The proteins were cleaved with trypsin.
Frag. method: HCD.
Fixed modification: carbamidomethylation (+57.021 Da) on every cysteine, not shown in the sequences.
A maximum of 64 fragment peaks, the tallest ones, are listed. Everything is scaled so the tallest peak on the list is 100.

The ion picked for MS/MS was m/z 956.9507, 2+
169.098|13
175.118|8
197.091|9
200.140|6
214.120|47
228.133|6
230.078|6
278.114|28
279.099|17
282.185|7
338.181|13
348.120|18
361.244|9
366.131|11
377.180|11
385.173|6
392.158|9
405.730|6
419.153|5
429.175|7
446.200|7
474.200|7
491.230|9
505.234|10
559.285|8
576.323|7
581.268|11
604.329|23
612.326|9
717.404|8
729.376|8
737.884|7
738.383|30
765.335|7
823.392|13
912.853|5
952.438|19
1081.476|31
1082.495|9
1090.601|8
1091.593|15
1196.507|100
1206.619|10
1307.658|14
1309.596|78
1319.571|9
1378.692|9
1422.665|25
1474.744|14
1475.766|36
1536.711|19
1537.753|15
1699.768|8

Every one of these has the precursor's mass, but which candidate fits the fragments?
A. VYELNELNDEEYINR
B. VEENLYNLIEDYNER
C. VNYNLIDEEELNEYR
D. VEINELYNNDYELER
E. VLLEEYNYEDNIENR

It's C: VNYNLIDEEELNEYR. Matches among the b and y ions: 2 for A, 2 for B, 15 for C, 1 for D and 1 for E.

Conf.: secure
Interpreted peaks:
ion	m/z
y9	1196.51
y10	1309.60
b2	214.12
y8	1081.48
NY internal	278.11
y11	1422.67
y7	952.44
y12	1536.71
y6	823.39
y2	338.18
b3	377.18
y4	581.27
NYN internal	392.16
b4	491.23
b2-NH3	197.09
b6	717.40
y1	175.12
y13	1699.77
b4-NH3	474.20
NL-CO internal	200.14
NL internal	228.13